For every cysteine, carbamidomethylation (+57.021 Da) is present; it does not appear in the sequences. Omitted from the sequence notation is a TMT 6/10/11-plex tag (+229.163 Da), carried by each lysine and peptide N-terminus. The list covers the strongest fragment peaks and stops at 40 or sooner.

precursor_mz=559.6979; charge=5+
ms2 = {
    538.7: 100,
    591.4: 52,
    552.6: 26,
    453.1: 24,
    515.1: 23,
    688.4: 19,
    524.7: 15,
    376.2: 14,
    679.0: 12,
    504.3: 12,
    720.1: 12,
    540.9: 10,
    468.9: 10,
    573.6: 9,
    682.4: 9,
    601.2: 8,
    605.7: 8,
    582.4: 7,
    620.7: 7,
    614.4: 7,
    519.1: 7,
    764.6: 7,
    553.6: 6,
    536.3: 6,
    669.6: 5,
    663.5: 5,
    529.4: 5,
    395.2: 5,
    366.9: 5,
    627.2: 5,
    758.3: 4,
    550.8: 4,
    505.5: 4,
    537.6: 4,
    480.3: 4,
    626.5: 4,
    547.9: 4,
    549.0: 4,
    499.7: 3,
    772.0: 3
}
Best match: HRPHEVGSVQWAGSTFGPMQK - near certain, 99%
Modified residues: only the fixed ones | Error: -0.3 ppm | Share of listed intensity explained: 60% | Bonds covered: 7 of 20 | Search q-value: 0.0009 | Source protein: Beta-adducin (Add2, Q9QYB8) | Protein's organism: Mus musculus | Measured neutral mass: 2793.453 Da
Assignments: y(1) = 376.2, b(10)(3+) = 453.1, y(6)(2+) = 468.9, y(2) = 504.3, y(2) iso1 = 505.5, b(11)(3+) = 515.1, b(12)(3+) = 538.7, y(9)(2+) = 591.4, b(10)(2+) = 679.0, b(17)(3+) = 688.4, y(11)(2+) = 720.1, b(11)(2+) = 772.0

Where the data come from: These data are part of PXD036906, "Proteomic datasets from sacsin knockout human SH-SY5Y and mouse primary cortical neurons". Species of origin: Mus musculus. The enzyme used for digestion was trypsin. How were the ions fragmented? By CID. Low-resolution MS/MS; allow 0.5 m/z on fragment masses.